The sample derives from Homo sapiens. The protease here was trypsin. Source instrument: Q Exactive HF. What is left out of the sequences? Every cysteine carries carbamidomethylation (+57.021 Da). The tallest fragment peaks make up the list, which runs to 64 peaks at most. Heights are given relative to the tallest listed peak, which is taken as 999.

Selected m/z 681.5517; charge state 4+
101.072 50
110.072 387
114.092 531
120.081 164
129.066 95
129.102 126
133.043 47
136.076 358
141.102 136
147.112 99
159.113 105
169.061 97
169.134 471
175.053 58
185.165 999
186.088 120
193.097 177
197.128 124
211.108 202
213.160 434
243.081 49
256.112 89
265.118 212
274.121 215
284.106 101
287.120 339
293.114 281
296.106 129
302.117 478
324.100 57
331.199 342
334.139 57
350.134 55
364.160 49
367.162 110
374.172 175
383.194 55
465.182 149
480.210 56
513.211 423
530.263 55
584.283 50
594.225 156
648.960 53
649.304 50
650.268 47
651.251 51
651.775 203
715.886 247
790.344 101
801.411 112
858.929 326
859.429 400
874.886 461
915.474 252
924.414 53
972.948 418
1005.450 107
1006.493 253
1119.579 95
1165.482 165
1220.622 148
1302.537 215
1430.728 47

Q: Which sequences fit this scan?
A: (+42.01)-VCYEGQPVGEFIHCLQNHPEHM (confidence 0.90)

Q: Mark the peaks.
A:
ion	m/z
y2	287.120
y4	513.211
y5	650.268
y8	1005.450
y9	1165.482
y10	1302.537
y10(2+)	651.775
y14(2+)	874.886
y15(2+)	924.414
y16(2+)	972.948
y16(3+)	648.960
b2	302.117
b3	465.182
b4	594.225
b5	651.251
b2-H2O	284.106
a1	114.092
a2	274.121
internal PV-CO	169.134
internal GQ	186.088
internal PV	197.128
internal YE-CO	265.118
internal YE	293.114
internal CY-CO	296.106
internal CY	324.100
internal GEF	334.139
internal YEG	350.134
internal HPE	364.160
internal PVGE	383.194
internal PVGEF	530.263
immonium Q	101.072
immonium H	110.072
immonium F	120.081
immonium C(cam)	133.043
immonium Y	136.076

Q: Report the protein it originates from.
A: Glycerol-3-phosphate dehydrogenase [NAD(+)], cytoplasmic (GPD1, P21695), residues 328 to 349.

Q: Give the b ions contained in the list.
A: b2, b3, b4 and b5.